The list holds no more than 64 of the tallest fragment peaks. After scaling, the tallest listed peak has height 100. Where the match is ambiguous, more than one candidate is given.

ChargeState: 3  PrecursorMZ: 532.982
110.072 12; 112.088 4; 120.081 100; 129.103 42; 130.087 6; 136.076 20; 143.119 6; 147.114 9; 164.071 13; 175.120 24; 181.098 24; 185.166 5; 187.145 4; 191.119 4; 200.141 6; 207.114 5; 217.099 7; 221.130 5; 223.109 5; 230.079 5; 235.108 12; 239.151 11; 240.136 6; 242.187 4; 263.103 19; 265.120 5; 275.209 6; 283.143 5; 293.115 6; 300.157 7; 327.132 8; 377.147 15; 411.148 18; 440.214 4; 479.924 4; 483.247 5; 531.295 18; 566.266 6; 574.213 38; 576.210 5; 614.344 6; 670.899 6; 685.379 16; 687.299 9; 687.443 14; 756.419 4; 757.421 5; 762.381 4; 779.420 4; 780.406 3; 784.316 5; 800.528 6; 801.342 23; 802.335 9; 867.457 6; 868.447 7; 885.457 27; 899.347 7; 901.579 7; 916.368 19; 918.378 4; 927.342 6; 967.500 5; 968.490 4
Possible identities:
- QKPGGDITLGELLKK: 90%
PTMs: none
Elemental formula: C71H125N19O22
Matched intensity: 31%
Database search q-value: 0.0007
Precursor neutral mass: 1595.924 Da
Stretches of unproven order: Q1-K2, P3-I7, G10-L13
Peak labels:
b2-H2O++: 120.081
y1-H2O: 129.103
y1-NH3: 130.087
y1: 147.114
b2-H2O: 239.151
b2-NH3: 240.136
y2: 275.209
b6-H2O++: 283.143
b6-NH3: 566.266
y13++: 670.899
y6: 687.443
y7: 800.528
y8: 901.579

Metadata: Protease: trypsin. Fragmented by HCD.